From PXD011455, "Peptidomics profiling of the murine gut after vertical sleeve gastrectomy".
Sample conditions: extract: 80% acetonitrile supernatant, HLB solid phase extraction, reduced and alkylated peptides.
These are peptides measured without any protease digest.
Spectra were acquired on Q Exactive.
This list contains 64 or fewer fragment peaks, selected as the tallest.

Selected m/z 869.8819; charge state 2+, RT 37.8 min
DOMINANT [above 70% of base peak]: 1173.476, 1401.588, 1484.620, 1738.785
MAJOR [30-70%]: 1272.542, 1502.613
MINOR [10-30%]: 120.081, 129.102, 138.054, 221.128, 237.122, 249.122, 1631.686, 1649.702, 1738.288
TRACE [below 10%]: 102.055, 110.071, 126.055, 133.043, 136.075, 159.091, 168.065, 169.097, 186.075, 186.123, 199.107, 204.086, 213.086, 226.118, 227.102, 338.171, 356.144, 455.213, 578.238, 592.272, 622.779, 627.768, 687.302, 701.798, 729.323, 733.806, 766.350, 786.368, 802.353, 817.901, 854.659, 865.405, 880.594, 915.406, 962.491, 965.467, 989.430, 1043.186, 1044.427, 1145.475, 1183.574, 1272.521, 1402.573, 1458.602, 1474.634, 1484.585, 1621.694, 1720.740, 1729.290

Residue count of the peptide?
Residue count: 15.

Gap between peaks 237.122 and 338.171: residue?
The two peaks differ by 101.049; this matches threonine (T), residue mass 101.048.

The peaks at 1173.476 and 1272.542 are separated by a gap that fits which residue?
The residue mass of valine (V) is 99.068, which matches the gap of 99.066.

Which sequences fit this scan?
1. PEEVHHGEEEVETFA | 99%

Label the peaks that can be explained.
102.055: immonium E | 110.071: immonium H | 120.081: immonium F | 199.107: a2 | 221.128: internal-TF-CO | 227.102: b2 | 237.122: y2 | 249.122: internal-TF | 338.171: y3 | 356.144: b3 | 455.213: b4 | 578.238: b10-H2O^2 | 592.272: b5 | 627.768: b11-H2O^2 | 729.323: b6 | 915.406: b8 | 1044.427: b9 | 1145.475: a10 | 1173.476: b10 | 1272.542: b11 | 1401.588: b12 | 1474.634: a13 | 1484.620: b13-H2O | 1502.613: b13 | 1631.686: b14-H2O | 1649.702: b14

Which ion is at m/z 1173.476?
m/z 1173.476 is assigned as b10, that is, the first 10 residues (PEEVHHGEEE), charge 1+.

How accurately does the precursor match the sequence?
The theoretical m/z is 869.8814, which gives an error of +0.6 ppm.

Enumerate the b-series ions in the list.
b2, b3, b4, b5, b6, b8, b9, b10, b11, b12, b13 and b14.

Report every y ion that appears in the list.
y2 and y3.